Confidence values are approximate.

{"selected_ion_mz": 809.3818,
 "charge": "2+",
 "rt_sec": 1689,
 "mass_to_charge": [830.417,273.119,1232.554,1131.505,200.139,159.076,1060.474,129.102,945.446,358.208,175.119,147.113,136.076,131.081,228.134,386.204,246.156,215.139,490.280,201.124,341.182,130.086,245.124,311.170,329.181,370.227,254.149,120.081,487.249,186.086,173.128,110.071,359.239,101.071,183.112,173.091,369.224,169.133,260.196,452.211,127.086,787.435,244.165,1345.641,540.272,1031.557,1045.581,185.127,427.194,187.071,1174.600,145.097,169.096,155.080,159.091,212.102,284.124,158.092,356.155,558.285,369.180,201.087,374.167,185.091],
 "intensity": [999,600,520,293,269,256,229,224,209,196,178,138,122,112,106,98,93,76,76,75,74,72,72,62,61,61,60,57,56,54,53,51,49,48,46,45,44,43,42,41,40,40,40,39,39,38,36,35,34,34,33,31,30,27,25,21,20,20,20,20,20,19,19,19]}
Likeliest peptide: SANITADDPNEMIAR
Certainty: firm, 99%
Formula: C65H108N20O26S
Intensity explained: 75%
Bonds covered: 11 of 14
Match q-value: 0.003
Measured neutral mass: 1616.749 Da
Peptide ends: one end was not made by the enzyme
Assigned peaks:
a2	131.081
int(TA-CO)	145.097
int(TA-H2O)	155.080
y1-NH3	158.092
b2	159.076
int(TA)	173.091
y1	175.119
int(IA)	185.127
int(AN)	186.086
int(AD)	187.071
int(NI-CO)	200.139
int(PN)	212.102
int(IT)	215.139
int(NI)	228.134
a3	245.124
y2	246.156
b3	273.119
int(NIT-H2O)	311.170
int(NIT)	329.181
a4	358.208
y3	359.239
b4-NH3	369.180
b4	386.204
b5	487.249
y4	490.280
b6-H2O	540.272
b6	558.285
y7	830.417
y8	945.446
y9	1060.474
y10	1131.505
y11	1232.554
y12	1345.641

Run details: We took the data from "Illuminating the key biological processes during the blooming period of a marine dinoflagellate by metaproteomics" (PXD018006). Sample origin: Prorocentrum donghaiense. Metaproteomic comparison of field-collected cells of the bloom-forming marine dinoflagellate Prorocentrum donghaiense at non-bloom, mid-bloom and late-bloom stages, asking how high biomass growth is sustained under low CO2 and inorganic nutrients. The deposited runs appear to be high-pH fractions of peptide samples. Sample conditions: material: cells (field phytoplankton); setting: coastal sea, dinoflagellate bloom area; extract: tryptic peptides, high-pH reversed-phase fraction. Digestion was done with trypsin. Acquisition: HCD on Q Exactive HF.